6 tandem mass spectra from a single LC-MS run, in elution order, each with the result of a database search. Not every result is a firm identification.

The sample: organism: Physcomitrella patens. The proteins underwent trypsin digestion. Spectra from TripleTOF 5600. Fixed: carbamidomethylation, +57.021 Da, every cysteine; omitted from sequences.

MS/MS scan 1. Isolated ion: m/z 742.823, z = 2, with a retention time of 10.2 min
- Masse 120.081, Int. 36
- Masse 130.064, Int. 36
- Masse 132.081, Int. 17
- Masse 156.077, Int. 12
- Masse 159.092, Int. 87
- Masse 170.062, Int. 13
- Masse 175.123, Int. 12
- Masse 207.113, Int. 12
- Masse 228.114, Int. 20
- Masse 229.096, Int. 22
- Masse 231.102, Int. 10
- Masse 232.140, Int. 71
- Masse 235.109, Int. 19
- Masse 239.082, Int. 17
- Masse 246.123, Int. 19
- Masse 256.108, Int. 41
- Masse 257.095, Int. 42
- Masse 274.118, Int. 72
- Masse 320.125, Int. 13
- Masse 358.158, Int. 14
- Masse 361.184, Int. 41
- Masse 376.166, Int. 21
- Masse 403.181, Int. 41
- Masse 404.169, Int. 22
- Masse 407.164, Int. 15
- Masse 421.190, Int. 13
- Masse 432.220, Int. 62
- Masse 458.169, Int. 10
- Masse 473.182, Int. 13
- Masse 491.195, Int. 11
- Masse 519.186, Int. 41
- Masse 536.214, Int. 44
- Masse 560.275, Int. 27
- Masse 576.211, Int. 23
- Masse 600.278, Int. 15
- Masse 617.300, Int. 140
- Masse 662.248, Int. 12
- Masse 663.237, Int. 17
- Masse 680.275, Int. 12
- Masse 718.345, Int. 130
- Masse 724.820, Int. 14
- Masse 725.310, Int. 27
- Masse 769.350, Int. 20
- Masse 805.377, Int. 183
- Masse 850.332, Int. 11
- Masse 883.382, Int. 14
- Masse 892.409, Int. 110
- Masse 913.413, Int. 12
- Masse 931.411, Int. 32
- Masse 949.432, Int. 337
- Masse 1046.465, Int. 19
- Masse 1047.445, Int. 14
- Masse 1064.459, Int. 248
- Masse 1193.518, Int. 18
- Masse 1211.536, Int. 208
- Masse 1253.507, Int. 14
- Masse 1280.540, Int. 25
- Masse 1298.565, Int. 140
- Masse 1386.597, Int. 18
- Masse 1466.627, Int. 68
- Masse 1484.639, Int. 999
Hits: {"WSFDGSSTGQAEGR": "very strong"}
Identified fragments:
Imm-F	120.081
Imm-W	159.092
internal SF-CO	207.113
y2	232.140
internal SF	235.109
a2	246.123
b2-H2O	256.108
b2	274.118
internal FDG	320.125
y3	361.184
b3-H2O	403.181
b3	421.190
y4	432.220
b4	536.214
y5	560.275
y6-NH3	600.278
y6	617.300
b6-H2O	662.248
b6	680.275
y7	718.345
y8	805.377
b8-H2O	850.332
y9	892.409
y10-H2O	931.411
y10	949.432
y11-NH3	1047.445
y11	1064.459
y12-H2O	1193.518
y12	1211.536
b12	1253.507
y13-H2O	1280.540
y13	1298.565
prec	1484.639

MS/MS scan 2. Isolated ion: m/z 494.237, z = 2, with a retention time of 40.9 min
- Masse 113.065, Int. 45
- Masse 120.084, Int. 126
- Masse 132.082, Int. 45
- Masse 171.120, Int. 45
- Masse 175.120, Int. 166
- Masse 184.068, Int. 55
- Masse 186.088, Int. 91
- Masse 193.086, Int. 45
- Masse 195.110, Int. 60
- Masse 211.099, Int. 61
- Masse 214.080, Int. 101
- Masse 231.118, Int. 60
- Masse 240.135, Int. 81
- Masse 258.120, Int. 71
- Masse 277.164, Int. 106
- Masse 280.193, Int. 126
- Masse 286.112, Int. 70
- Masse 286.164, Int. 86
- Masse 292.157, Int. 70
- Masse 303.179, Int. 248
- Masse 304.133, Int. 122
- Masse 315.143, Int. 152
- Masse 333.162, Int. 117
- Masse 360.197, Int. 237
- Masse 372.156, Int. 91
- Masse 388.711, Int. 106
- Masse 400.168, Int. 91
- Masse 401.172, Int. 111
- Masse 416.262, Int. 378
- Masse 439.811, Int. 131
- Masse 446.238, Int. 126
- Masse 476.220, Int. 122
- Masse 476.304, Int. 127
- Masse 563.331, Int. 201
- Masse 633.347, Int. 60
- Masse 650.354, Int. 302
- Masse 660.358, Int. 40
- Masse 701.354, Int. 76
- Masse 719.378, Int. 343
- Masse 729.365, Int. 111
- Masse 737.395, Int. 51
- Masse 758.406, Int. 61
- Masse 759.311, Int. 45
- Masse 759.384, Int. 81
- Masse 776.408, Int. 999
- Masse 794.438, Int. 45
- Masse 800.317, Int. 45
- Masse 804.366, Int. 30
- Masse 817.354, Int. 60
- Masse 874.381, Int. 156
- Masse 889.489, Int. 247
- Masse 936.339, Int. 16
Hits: {"LGS(ph)SFLQR": "strong", "LGSS(ph)FLQR": "very weak"}
These differ only in where the modification sits.
Identified fragments (best match):
y1	175.120
b3-H3PO4	240.135
y2	303.179
y6-H3PO4(2+)	360.197
y7-H3PO4(2+)	388.711
y3	416.262
y4	563.331
y5-NH3	633.347
y5	650.354
y6-H3PO4	719.378
y7-H3PO4	776.408
y6	817.354
y7	874.381

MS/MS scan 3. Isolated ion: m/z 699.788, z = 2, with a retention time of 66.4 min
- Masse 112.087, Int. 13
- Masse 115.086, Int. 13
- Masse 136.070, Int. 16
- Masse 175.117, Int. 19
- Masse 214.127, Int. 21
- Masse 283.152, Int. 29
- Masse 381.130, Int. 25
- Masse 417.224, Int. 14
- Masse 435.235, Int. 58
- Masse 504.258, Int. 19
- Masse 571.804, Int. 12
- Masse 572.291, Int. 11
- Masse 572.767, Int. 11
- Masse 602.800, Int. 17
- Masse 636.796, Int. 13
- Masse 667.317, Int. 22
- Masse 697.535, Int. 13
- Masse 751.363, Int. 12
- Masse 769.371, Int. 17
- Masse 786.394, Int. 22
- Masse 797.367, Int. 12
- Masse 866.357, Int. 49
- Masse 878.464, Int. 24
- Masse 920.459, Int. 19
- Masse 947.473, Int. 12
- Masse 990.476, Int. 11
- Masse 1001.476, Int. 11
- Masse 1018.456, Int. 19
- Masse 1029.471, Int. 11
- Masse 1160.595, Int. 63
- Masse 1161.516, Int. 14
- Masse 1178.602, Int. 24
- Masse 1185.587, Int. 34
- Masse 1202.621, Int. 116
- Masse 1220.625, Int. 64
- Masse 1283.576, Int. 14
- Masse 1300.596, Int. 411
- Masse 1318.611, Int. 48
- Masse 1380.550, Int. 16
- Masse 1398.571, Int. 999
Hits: {"GRS(ph)PRYS(ph)PYR": "strong"}
Identified fragments:
Imm-R-NH3	112.087
y1	175.117
b2	214.127
b3-H3PO4	283.152
b3	381.130
y3-H2O	417.224
y3	435.235
y4-H3PO4	504.258
y5-H3PO4	667.317
b7-H3PO4	866.357
y7-H3PO4	920.459
y7	1018.456
prec	1398.571

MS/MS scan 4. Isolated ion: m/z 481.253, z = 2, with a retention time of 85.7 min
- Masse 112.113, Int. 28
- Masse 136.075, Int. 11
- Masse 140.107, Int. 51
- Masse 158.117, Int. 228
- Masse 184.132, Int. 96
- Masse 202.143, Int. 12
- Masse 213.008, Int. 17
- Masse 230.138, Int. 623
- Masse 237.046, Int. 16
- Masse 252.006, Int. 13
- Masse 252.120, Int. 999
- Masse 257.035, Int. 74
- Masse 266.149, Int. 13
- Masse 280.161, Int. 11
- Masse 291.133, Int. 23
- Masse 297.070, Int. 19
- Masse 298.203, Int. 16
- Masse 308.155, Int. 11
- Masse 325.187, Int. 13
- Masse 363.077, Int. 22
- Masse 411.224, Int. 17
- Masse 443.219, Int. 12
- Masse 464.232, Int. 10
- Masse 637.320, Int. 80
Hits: {"NPIPETYK": "strong"}
Identified fragments:
Imm-Y	136.075
b3-NH3	308.155
b3	325.187
y3	411.224
y5	637.320

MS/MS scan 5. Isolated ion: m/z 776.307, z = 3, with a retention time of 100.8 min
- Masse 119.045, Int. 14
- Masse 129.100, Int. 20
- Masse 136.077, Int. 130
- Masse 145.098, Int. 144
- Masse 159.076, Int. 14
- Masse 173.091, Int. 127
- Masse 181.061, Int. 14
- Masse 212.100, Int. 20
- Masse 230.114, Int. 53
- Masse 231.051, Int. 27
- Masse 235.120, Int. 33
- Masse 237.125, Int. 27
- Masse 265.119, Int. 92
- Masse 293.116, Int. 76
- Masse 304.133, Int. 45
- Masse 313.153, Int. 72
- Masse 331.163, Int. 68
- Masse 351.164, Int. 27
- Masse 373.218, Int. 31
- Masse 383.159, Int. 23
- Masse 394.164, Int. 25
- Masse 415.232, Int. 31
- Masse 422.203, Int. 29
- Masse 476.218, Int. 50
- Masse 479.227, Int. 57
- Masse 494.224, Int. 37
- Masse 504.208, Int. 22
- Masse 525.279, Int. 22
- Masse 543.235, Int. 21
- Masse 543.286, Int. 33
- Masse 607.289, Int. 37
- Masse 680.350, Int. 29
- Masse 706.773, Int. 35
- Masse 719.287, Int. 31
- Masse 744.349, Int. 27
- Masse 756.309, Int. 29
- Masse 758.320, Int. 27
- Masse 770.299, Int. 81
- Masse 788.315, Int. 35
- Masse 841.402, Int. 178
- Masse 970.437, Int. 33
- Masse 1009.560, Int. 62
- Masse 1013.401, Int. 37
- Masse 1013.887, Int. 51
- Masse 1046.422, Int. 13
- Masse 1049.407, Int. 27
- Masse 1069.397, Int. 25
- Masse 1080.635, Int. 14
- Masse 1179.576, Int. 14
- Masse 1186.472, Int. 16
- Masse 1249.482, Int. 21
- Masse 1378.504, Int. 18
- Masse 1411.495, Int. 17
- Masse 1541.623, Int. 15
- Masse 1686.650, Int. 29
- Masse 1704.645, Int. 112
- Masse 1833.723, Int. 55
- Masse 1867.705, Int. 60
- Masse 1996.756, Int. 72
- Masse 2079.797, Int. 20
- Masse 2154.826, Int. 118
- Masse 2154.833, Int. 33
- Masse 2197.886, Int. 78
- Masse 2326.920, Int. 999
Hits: {"KLTGS(ph)SES(ph)VHQQCGSSEM(ox)AK": "very weak", "KLTGSS(ph)ES(ph)VHQQCGSSEM(ox)AK": "very weak", "KLTGS(ph)S(ph)ESVHQQCGSSEM(ox)AK": "very weak", "KLT(ph)GSSES(ph)VHQQCGSSEM(ox)AK": "very weak"}
These differ only in where the modification sits.
Identified fragments (best match):
b7-H2O(2+)	383.159
y4-H2O	476.218
y4	494.224
prec-H2O(3+)	770.299
y14-H3PO4(2+)	788.315
y9	1013.401
b9	1049.407
b10	1186.472
b16	1833.723
prec	2326.920

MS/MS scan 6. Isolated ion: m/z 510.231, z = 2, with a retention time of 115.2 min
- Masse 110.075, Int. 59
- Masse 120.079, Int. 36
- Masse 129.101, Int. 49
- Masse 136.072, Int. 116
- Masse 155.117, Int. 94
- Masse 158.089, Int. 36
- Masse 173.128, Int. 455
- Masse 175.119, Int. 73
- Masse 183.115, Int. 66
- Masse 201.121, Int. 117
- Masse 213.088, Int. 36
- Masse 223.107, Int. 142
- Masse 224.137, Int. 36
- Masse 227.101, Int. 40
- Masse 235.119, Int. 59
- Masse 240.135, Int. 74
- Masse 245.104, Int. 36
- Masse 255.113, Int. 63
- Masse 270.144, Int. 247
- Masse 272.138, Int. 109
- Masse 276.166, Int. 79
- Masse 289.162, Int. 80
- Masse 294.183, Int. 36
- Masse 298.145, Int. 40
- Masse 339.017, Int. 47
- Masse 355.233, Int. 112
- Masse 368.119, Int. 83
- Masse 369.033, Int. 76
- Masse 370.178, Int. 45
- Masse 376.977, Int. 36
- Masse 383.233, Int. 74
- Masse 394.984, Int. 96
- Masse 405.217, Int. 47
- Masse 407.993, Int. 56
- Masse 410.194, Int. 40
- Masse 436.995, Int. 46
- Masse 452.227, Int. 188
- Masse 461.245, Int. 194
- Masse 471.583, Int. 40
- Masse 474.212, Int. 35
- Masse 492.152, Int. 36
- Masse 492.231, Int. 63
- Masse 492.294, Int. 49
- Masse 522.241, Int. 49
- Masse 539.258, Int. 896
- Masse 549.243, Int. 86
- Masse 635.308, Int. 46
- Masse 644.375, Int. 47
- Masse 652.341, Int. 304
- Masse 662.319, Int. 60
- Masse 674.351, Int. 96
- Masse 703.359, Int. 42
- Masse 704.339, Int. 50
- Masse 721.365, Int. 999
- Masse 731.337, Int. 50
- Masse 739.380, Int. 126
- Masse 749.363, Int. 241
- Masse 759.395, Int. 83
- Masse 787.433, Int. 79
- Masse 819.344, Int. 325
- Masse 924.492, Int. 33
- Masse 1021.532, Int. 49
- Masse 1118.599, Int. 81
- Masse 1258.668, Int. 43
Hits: {"SLS(ph)ISYNR": "strong"}
Identified fragments:
a2	173.128
y1	175.119
b2-H2O	183.115
b2	201.121
b3-H3PO4	270.144
y2-NH3	272.138
y2	289.162
b3	368.119
b4-H3PO4	383.233
y3	452.227
prec-H3PO4(2+)	461.245
y4-NH3	522.241
y4	539.258
y5-NH3	635.308
y5	652.341
y6-H3PO4	721.365
y6	819.344